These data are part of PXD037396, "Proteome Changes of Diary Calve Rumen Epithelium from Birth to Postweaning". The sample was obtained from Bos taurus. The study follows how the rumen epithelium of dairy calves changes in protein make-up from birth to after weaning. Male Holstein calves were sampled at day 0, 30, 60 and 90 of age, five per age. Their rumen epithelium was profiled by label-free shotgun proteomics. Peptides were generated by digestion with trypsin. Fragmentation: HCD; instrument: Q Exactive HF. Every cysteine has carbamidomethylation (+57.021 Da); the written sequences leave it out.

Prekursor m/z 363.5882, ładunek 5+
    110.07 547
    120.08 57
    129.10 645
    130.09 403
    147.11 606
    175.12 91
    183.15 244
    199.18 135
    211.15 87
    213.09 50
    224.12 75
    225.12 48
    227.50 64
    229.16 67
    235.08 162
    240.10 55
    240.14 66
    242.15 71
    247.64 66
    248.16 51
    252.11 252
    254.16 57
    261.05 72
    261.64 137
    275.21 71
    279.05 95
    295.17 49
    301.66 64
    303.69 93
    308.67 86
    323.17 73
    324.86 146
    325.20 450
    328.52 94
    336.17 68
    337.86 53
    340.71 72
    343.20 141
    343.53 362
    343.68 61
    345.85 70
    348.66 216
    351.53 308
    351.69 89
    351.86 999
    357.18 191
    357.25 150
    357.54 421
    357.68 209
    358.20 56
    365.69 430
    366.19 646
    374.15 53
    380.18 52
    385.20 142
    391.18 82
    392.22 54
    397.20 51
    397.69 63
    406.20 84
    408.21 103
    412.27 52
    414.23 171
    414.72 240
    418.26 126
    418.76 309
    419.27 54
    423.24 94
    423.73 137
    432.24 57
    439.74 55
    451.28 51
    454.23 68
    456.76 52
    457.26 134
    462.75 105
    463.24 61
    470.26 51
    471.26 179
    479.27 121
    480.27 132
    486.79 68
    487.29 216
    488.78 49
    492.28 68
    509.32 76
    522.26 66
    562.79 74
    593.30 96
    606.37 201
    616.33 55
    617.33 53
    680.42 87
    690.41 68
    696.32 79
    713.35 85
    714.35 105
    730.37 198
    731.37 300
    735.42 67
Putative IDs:
* RPMHAPPGHDQDSLKK (very high)
PTMs: none
Chemical formula: C77H124N26O23S
Theoretical neutral mass: 1812.9053 Da
Precursor error: -0.4 ppm
Share of listed intensity explained: 21%
Neutral mass: 1812.905 Da
Fragment ions: 110.07 -> H immonium; 129.10 -> y1-H2O; 130.09 -> y1-NH3; 147.11 -> y1; 229.16 -> y4-H2O²⁺; 240.14 -> y6³⁺; 254.16 -> b2; 261.64 -> b4²⁺; 275.21 -> y2; 385.20 -> b3; 408.21 -> y7-H2O²⁺; 454.23 -> parent⁴⁺; 522.26 -> b4; 562.79 -> y10²⁺; 593.30 -> b5